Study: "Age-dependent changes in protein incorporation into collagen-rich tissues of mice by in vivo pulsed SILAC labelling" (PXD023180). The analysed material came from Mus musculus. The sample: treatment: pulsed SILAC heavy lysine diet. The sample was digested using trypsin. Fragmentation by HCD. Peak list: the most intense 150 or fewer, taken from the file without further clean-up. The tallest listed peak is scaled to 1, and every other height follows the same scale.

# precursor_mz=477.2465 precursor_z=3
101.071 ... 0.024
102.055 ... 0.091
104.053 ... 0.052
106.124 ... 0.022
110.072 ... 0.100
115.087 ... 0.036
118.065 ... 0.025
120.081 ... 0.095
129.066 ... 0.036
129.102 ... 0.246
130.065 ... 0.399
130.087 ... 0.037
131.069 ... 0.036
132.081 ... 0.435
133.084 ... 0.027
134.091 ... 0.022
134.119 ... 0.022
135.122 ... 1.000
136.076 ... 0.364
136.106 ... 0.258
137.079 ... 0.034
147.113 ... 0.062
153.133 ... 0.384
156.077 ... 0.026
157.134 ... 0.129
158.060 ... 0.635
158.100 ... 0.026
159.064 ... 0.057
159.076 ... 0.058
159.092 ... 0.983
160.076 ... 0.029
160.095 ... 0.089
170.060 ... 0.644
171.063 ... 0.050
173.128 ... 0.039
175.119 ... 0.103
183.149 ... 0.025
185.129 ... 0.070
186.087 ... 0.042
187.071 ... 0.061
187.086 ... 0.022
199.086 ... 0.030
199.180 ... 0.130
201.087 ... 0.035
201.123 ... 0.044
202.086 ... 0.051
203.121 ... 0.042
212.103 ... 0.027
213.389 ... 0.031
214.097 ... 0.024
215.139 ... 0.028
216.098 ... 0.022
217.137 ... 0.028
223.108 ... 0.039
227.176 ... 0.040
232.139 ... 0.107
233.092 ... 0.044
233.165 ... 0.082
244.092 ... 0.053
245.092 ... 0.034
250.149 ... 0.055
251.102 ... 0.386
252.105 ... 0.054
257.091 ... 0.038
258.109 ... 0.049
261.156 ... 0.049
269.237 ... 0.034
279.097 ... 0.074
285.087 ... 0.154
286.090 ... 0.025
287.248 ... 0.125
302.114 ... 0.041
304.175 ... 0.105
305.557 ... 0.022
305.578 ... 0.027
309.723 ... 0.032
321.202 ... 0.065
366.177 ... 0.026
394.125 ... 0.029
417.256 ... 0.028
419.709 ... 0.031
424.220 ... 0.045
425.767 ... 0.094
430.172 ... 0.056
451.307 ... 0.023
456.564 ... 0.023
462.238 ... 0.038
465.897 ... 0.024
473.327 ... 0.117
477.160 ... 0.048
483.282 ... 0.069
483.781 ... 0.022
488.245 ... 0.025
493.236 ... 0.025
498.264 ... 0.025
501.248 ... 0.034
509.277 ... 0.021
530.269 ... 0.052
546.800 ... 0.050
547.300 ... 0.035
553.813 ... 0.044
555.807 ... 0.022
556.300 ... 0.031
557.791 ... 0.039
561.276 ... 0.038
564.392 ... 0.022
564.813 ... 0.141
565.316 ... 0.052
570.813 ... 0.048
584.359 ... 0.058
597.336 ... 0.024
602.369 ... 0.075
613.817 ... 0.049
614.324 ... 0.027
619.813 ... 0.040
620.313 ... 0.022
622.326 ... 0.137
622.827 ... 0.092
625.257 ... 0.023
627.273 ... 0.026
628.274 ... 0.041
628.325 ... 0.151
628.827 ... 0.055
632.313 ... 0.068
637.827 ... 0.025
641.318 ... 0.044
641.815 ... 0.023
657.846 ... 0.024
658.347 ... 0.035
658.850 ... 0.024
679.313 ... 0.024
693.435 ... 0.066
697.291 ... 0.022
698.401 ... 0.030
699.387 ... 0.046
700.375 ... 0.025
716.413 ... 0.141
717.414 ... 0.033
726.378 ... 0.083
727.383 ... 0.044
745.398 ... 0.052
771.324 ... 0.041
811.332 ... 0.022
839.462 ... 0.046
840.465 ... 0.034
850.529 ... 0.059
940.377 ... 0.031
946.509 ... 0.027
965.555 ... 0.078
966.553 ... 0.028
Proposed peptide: WDYDK(+6.02)NEWK(+6.02)K(+6.02), probability 0.99
Calculated monoisotopic mass: 1428.7172 Da | Backbone bonds with an ion: 9 of 9 | Protein match: Cytochrome c oxidase subunit 4 isoform 1, mitochondrial (Cox4i1, P19783) | Location: 160-169 | Taxon: Mus musculus | Precursor neutral mass: 1428.718 Da
Fragment ions:
imm E 102.055
y1-H2O+ 135.122
imm Y 136.076
y1-NH3+ 136.106
imm Y isotope 137.079
y1+ 153.133
imm W 159.092
imm W isotope 160.095
y2-H2O+ 269.237
y2+ 287.248
b2+ 302.114
int(DYD) 394.125
y6-NH3++ 417.256
y6++ 425.767
int(NEW) 430.172
y3+ 473.327
y7++ 483.282
y7++ isotope 483.781
int(DK(+6.02)NE) 493.236
y8-H2O++ 555.807
y8-NH3++ 556.300
y8++ 564.813
y8++ isotope 565.316
y4-H2O+ 584.359
y4+ 602.369
y9-NH3++ 613.817
y9-NH3++ isotope 614.324
y9++ 622.326
y9++ isotope 622.827
b5-NH3+ 697.291
y5-H2O+ 698.401
y5-NH3+ 699.387
y5+ 716.413
y5+ isotope 717.414
b6-NH3+ 811.332
y6+ 850.529
b7-NH3+ 940.377
y7+ 965.555
y7+ isotope 966.553